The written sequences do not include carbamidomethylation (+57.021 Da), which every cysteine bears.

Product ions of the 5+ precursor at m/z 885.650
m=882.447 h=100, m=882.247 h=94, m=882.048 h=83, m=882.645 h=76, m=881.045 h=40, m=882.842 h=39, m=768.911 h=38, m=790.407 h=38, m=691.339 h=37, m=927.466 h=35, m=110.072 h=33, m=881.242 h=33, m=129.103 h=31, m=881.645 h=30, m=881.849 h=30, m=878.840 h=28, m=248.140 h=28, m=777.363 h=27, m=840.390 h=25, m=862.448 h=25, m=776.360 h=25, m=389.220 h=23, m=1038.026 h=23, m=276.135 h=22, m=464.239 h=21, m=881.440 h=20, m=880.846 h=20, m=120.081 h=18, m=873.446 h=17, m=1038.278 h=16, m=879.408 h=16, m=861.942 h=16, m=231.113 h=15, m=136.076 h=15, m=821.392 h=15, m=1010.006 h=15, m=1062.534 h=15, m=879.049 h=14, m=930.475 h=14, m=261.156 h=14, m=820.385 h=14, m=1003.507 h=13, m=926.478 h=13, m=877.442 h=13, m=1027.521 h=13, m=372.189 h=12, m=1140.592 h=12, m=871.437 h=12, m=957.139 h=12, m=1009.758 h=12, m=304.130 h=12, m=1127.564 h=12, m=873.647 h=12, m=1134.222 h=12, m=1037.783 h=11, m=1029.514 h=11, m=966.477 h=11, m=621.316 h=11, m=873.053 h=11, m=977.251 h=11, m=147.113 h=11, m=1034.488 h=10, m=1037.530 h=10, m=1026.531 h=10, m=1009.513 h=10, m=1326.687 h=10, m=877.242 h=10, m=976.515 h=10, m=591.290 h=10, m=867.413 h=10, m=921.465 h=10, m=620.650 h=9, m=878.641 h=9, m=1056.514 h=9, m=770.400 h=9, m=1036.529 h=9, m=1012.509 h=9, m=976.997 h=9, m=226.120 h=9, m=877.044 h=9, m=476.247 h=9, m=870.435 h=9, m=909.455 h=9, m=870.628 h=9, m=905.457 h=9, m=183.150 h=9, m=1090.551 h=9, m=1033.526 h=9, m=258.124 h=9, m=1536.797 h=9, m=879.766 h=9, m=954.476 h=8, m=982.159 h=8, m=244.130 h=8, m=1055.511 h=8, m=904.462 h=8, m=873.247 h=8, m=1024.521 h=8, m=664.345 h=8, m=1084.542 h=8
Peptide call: QFLMSDK(+43.01)PLHLEASLDKEIYYHGEPISVNVHVTNNTNK
Reliability: 55%
Could also be: QFLMSDKPLHLEASLDK(+43.01)EIYYHGEPISVNVHVTNNTNK, 30%; something unlisted, 15%
The peaks do not settle the modification site.
Source protein: Beta-arrestin-1 (ARRB1, P49407)
Position in protein: 189-226
Protein's organism: Homo sapiens
Measured neutral mass: 4423.214 Da
Ions assigned under the best match:
y1 147.113
y2 261.156
y4 476.247
y6 691.339
y7 790.407
y8 927.466
y8++ 464.239
y9 1026.531
y10 1140.592
y12 1326.687
y14 1536.797
y14++ 768.911
y16++ 861.942
y17++ 930.475
y17+++ 620.650
y27+++ 1024.521
b2 276.135
b3 389.220
b15++ 877.442
b26+++ 1033.526
b27+++ 1062.534
y1-H2O 129.103
y2-NH3 244.130
y8-H2O 909.455
y9-NH3 1009.513
y17-H2O++ 921.465
y18-NH3++ 1003.507
y19-H2O++ 1084.542
b2-H2O 258.124
b3-NH3 372.189
a2 248.140
parent-H2O^5 882.048
parent-NH3^5 882.247
Imm-H 110.072
Imm-F 120.081
Imm-Y 136.076
y16++ isotope 862.448
parent-NH3^5 isotope 882.447
parent-NH3^5 2nd isotope 882.645
parent-NH3^5 3rd isotope 882.842

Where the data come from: Organism(s): Homo sapiens. The protease here was trypsin. Fragmentation used: HCD.